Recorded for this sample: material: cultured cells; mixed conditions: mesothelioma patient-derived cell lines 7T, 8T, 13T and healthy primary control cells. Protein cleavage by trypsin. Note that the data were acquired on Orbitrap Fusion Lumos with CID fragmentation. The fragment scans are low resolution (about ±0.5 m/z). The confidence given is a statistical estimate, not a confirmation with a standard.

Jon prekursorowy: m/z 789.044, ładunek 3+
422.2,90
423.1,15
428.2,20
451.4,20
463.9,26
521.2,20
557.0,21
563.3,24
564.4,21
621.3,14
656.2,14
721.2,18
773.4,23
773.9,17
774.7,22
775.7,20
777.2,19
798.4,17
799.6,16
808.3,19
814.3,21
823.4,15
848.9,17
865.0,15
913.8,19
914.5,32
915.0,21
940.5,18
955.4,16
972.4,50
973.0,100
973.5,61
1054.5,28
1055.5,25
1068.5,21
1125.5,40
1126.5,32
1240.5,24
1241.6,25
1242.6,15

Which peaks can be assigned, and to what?
422.2 y3
423.1 y3 isotope
463.9 b6(2+)
521.2 y4
563.3 y10(2+)
621.3 b9(2+)
656.2 y12(2+)
721.2 y6
798.4 b4
808.3 y7
972.4 b16(2+)
1054.5 b7
1068.5 y9
1125.5 y10
1126.5 y10 isotope
1240.5 b9

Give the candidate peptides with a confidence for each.
  [TMTpro]-VC[Carbamidomethyl]AYGAQGEGPYSSLVSC[Carbamidomethyl]R (almost certain)

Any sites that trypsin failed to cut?
None.